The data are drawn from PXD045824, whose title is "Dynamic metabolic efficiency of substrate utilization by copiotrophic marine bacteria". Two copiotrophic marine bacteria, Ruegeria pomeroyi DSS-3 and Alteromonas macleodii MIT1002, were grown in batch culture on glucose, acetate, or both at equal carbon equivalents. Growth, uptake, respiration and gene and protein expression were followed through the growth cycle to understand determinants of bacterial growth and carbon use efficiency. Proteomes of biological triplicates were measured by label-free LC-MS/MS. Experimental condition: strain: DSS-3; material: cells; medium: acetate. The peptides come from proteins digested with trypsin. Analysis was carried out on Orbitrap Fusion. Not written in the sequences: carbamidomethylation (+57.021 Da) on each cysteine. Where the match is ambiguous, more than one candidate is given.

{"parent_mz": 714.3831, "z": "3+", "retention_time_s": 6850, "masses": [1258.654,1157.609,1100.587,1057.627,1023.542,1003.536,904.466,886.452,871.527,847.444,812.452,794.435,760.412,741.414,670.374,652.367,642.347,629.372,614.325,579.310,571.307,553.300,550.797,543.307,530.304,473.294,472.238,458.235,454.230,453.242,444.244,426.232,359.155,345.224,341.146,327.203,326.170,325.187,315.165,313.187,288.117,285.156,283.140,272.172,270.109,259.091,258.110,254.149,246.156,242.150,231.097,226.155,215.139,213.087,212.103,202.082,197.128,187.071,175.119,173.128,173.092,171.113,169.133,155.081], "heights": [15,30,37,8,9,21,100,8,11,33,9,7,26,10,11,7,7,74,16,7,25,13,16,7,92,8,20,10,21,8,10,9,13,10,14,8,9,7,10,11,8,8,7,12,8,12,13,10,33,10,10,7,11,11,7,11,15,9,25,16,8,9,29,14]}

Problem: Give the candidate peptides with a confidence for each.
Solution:
#1 AGETLVVAAATGPVGSMVGQVAR (near certain)

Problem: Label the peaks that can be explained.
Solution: 175.119: y1+, 246.156: y2+, 345.224: y3+, 530.304: y5+, 629.372: y6+, 760.412: y7+, 847.444: y8+, 904.466: y9+, 1003.536: y10+, 1100.587: y11+, 550.797: y11++, 1157.609: y12+, 579.310: y12++, 1258.654: y13+, 258.110: b3+, 359.155: b4+, 472.238: b5+, 571.307: b6+, 670.374: b7+, 741.414: b8+, 812.452: b9+, 886.452: y9-H2O+, 341.146: b4-H2O+, 454.230: b5-H2O+, 553.300: b6-H2O+, 652.367: b7-H2O+, 794.435: b9-H2O+, 1023.542: b12-H2O+, 444.244: a5+, 155.081: GP internal, 169.133: PV-CO internal, 171.113: VA internal, 173.092: AT internal, 187.071: GE internal, 197.128: PV internal, 213.087: ET-H2O internal, 215.139: TL internal, 231.097: ET internal, 242.150: VAA internal, 254.149: GPV internal, 270.109: GET-H2O internal, 285.156: VGQ internal, 288.117: GET internal, 313.187: VAAA internal, 315.165: AAAT internal

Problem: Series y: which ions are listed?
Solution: y1, y2, y3, y5, y6, y7, y8, y9, y10, y11, y12 and y13.